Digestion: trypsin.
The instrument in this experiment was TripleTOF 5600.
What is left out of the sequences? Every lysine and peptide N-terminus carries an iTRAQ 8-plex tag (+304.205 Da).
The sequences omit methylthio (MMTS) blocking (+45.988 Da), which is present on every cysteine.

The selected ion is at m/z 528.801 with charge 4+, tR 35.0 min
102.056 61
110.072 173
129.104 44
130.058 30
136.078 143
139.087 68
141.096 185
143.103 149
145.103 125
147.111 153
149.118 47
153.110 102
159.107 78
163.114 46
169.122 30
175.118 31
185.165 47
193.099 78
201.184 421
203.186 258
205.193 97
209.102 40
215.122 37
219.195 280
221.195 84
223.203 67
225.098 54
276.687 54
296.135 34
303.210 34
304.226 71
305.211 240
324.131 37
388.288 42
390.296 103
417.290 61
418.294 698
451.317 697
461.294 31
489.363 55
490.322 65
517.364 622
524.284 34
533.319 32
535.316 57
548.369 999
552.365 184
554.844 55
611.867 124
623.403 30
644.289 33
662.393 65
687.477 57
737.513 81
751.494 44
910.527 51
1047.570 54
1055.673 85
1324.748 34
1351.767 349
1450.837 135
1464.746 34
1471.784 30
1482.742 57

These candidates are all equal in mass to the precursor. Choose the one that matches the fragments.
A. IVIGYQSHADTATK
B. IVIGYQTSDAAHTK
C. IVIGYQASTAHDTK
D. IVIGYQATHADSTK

A - IVIGYQSHADTATK. The matched b and y ions number 11 for A, 7 for B, 7 for C and 7 for D.

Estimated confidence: confident
Peak identities: {"imm. H": 110.072, "imm. Y": 136.078, "y2^2+": 276.687, "SHA internal": 296.135, "whole tag": 305.211, "HAD internal": 324.131, "a1": 390.296, "b1": 418.294, "y1": 451.317, "a2": 489.363, "b2": 517.364, "y7^2+": 524.284, "y2": 552.365, "y3": 623.403, "b4": 687.477, "y6": 910.527, "y7": 1047.570, "y11-H2O": 1464.746, "b11-H2O": 1471.784, "y11": 1482.742}